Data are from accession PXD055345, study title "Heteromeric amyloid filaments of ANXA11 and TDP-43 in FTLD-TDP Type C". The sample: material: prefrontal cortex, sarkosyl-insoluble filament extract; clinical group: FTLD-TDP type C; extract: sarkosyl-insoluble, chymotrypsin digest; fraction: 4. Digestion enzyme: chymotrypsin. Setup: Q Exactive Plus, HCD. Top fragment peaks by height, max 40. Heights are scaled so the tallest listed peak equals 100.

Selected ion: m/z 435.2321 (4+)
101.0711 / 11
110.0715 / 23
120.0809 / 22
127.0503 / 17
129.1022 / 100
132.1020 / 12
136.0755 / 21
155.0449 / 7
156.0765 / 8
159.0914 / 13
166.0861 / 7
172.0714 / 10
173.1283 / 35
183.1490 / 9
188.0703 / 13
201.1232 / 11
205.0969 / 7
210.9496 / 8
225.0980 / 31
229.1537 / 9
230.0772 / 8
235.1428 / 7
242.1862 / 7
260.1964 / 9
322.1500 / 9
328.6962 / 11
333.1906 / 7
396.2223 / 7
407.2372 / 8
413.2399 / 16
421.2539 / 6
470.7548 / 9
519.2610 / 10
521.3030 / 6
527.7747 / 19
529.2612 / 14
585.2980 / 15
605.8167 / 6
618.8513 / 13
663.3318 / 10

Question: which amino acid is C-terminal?
W, tryptophan.

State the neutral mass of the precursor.
The expression (m/z − 1.00728) × 4 evaluates to 1736.899 Da.

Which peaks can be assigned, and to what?
205.0969	y1 +W
333.1906	y2 +K
413.2399	y6++
470.7548	y7++ +D
527.7747	y8++ +N
605.8167	y10++ +GV
663.3318	y11++ +N[Deamidated]
172.0714	b2 +GN
585.2980	b6
519.2610	y8-NH3++
155.0449	b2-NH3
396.2223	b4-NH3
110.0715	imm. H
159.0914	imm. W

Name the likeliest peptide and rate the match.
GNLKN[Deamidated]GVNDIKNHKW
Confidence in the match: near certain, 98%

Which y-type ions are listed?
y1, y2, y6, y7, y8, y10 and y11.

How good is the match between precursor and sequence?
Theory gives m/z 435.2312; the error is then +2.0 ppm.